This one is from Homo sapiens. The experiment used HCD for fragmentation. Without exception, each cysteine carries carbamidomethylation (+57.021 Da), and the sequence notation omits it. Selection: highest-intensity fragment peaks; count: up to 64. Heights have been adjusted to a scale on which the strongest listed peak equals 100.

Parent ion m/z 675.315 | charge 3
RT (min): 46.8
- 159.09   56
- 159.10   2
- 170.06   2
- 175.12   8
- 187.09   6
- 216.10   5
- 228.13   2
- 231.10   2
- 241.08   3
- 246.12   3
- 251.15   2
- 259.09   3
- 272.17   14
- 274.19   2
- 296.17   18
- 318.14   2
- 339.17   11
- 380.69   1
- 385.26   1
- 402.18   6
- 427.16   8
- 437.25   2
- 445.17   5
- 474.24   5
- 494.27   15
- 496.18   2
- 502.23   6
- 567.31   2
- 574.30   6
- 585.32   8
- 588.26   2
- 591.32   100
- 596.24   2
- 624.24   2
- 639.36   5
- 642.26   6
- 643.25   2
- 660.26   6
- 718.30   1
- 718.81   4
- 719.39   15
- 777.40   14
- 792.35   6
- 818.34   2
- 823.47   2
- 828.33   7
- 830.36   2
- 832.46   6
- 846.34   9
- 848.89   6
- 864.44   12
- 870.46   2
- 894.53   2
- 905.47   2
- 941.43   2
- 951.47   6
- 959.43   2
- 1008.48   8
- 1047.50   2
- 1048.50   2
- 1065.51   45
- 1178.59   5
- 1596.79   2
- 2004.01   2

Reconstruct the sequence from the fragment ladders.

Precursor m/z 675.315 at 3+ works out to 2022.923 Da neutral mass.

The y ladder begins at 19.018 (water plus a proton) and is read from the C-terminus:
y1 175.12: +156.10 = R
y2 274.19: +99.07 = V
y3 437.25: +163.06 = Y
y4 494.27: +57.02 = G
y5 591.32: +97.05 = P
y6 777.40: +186.08 = W
y7 864.44: +87.04 = S
y8 951.47: +87.03 = S
y9 1008.48: +57.01 = G
y10 1065.51: +57.03 = G
y11 1178.59: +113.08 = L/I
Final y -> MH+: 845.34 = residues left unassigned

b ions read from the N-terminal end; the starting point is a proton (1.007):
b2 259.09: +258.08 = tentatively E + E
b3 445.17: +186.08 = W
b5 660.26: +215.09 = a mass that would fit N + T, or Q + S
b6 846.34: +186.08 = W
b7 959.43: +113.09 = L/I

Together the steps give <258.08>W<215.09>WLGGSSWPGYVR, with each open stretch written as its mass. L = Leu or Ile.

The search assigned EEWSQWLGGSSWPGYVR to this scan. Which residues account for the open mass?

EE weighs 258.085, for the gap of 258.08.
SQ weighs 215.091, for the gap of 215.09.
Whole peptide: calculated 2022.922 Da, measured 2022.923.

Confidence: confident, 99%
Identified fragments: 175.12: y1; 274.19: y2; 437.25: y3; 494.27: y4; 591.32: y5; 296.17: y5^2; 777.40: y6; 864.44: y7; 951.47: y8; 1008.48: y9; 1065.51: y10; 1178.59: y11; 259.09: b2; 445.17: b3; 660.26: b5; 846.34: b6; 959.43: b7; 574.30: y5-NH3; 380.69: y6-NH3^2; 1047.50: y10-H2O; 241.08: b2-H2O; 427.16: b3-H2O; 642.26: b5-H2O; 828.33: b6-H2O; 231.10: a2; 216.10: SQ internal; 228.13: LGG internal; 318.14: PGY internal; 402.18: WSQ internal; 588.26: WSQW internal; 159.09: imm(W); 1048.50: y10-H2O+i